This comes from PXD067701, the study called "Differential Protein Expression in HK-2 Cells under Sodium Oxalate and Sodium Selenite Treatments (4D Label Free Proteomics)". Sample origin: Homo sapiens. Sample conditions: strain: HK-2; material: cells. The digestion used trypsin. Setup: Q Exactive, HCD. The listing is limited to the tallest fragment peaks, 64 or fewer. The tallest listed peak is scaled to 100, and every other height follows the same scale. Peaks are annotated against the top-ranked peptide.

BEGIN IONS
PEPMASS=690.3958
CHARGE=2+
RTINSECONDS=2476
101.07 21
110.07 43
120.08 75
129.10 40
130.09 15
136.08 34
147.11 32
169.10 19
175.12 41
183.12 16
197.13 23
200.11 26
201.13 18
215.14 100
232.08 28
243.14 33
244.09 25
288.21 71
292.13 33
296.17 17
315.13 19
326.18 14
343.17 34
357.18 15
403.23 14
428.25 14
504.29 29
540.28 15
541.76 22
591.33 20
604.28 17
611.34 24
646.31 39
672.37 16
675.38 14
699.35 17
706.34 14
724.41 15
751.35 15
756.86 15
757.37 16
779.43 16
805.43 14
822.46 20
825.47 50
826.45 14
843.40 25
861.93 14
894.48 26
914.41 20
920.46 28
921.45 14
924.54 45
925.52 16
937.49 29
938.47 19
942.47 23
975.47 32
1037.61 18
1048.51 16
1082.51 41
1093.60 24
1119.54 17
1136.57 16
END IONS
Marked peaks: Imm-H 110.07, a2 129.10, y1 175.12, int GGE 244.09, b4 343.17, int GGEI 357.18, y3 403.23, y4 540.28, y5 611.34, y6 724.41, y7 825.47, y8 924.54, y9 1037.61
Peptide matches: {"VGGEIVTIAHLDR": "99%"}
Error: +14.6 ppm; Explained intensity: 23%; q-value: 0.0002; Protein: Coatomer subunit beta' (COPB2, P35606); Residues: 547-559; Protein's organism: Homo sapiens; Cleavage: one end was not made by the enzyme; Residues the ladder does not order: V1-E4, L11-D12